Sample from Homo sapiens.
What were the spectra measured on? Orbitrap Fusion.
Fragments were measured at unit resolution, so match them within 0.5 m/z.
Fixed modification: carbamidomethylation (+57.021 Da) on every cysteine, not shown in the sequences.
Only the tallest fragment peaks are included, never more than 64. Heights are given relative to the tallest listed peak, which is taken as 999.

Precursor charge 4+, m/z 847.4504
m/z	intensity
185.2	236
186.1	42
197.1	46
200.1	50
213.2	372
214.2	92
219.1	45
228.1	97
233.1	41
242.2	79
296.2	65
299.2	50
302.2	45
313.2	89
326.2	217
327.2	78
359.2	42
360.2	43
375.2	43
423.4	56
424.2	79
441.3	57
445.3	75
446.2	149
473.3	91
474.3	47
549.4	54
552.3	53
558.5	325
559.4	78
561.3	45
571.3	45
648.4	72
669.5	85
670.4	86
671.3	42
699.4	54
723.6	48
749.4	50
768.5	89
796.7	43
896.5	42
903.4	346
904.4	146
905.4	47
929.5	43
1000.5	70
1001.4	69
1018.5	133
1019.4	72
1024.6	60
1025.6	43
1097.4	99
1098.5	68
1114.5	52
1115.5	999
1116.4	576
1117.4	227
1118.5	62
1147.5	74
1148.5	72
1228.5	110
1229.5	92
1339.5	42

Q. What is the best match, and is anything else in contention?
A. VLIFPVVQQFTEAFVQALQIPDGPTSDSGFK[Label:13C(6)15N(2)] (confidence 99%)

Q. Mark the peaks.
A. a2 = 185.2 | b2 = 213.2 | y2 = 302.2 | b3 = 326.2 | y3 = 359.2 | y7++ = 375.2 | a4 = 445.3 | y4 = 446.2 | b4 = 473.3 | b5-H2O = 552.3 | y11++ = 558.5 | y5 = 561.3 | y6 = 648.4 | b6 = 669.5 | y7 = 749.4 | b7 = 768.5 | b8 = 896.5 | y9 = 903.4 | y9 isotope = 904.4 | y10-H2O = 1000.5 | y10 = 1018.5 | y10 isotope = 1019.4 | b9 = 1024.6 | b9 isotope = 1025.6 | y11-H2O = 1097.4 | y11 = 1115.5 | y11 isotope = 1116.4 | y12 = 1228.5 | y12 isotope = 1229.5

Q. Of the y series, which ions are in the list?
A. y2, y3, y4, y5, y6, y7, y9, y10, y11 and y12.